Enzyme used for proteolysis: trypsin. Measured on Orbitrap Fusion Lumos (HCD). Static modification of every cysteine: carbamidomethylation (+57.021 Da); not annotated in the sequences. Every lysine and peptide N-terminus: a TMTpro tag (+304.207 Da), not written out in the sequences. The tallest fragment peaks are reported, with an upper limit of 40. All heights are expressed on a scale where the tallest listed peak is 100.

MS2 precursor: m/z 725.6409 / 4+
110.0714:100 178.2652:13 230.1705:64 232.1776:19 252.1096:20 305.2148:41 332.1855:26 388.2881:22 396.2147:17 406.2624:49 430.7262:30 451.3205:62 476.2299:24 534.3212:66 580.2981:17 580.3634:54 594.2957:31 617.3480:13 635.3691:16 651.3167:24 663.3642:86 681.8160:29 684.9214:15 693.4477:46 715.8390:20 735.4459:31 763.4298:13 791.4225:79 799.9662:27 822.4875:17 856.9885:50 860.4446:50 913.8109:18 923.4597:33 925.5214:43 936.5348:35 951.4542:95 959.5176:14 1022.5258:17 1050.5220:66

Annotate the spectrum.
451.3205 (y1 +K); 580.3634 (y2 +E); 693.4477 (y3 +L); 822.4875 (y4 +E); 936.5348 (y5 +N); 684.9214 (y6^2+ +K); 735.4459 (y7^2+ +T); 799.9662 (y8^2+ +E); 856.9885 (y9^2+ +N); 925.5214 (y10^2+ +H); 617.3480 (y10^3+); 406.2624 (b1 +T); 534.3212 (b2 +Q); 663.3642 (b3 +E); 791.4225 (b4 +Q); 951.4542 (b5 +C); 1050.5220 (b6 +V); 594.2957 (b7^2+ +H); 651.3167 (b8^2+ +N); 715.8390 (b9^2+ +E); 635.3691 (a3); 763.4298 (a4); 923.4597 (a5); 1022.5258 (a6); 252.1096 (internal HN); 110.0714 (imm. H); 305.2148 (intact tag)

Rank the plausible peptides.
TQEQCVHNETKNELEK, probability 0.99